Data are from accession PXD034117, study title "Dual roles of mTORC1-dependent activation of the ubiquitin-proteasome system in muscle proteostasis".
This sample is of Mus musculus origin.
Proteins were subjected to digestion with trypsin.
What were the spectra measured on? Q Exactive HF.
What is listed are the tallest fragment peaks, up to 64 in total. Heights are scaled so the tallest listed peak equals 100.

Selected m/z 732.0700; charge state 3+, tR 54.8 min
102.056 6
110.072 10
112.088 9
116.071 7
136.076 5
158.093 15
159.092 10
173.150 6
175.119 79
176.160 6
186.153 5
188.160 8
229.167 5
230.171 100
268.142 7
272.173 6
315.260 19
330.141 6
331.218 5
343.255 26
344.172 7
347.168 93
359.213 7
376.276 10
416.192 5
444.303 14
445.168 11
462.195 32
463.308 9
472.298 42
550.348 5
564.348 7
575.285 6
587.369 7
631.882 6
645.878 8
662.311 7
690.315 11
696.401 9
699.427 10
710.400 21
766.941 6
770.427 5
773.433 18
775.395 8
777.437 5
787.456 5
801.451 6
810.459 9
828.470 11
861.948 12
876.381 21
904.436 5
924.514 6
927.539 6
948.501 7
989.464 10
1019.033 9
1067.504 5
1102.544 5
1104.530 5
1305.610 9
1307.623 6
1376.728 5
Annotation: 102.06: imm. E, 112.09: imm. R-NH3, 136.08: imm. Y, 158.09: y1-NH3+, 175.12: y1+, 230.17: tag ion, 315.26: a1+, 330.14: y3-NH3+, 343.26: b1+, 347.17: y3+, 444.30: a2+, 445.17: y4-NH3+, 462.20: y4+, 472.30: b2+, 564.35: b6++, 575.29: y5+, 645.88: b7++, 662.31: y6+, 710.40: b8++, 766.94: b9++, 770.43: b5+, 775.40: y7+, 801.45: b10-H2O++, 810.46: b10++, 861.95: y13++, 904.44: y8+, 924.51: b12++, 948.50: internal PSNK(+229.16)YE, 1067.50: y9+
Best candidate: (+229.16)-LEPSNK(+229.16)YEISIDGDR
Match confidence: confident, 99%
PTMs: a TMT 6/10/11-plex tag on the N-terminus and a TMT 6/10/11-plex tag on K6 | Molecular formula: C90[13C]8H158N22[15N]2O32 | Theoretical neutral mass: 2193.1683 Da | Backbone bonds with an ion: 11 of 14 | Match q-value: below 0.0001 | Species: Mus musculus | Precursor neutral mass: 2193.188 Da | Residues whose order the peaks leave open: P3-N5, G13-D14
Likely also present: (+229.16)-ESEDGELLWR/2 at m/z 731.87, with 587.37: y4+, 690.32: b4+, 773.43: y6+, 876.38: b6+, 989.46: b7+, 1102.54: b8+, 1104.53: y9+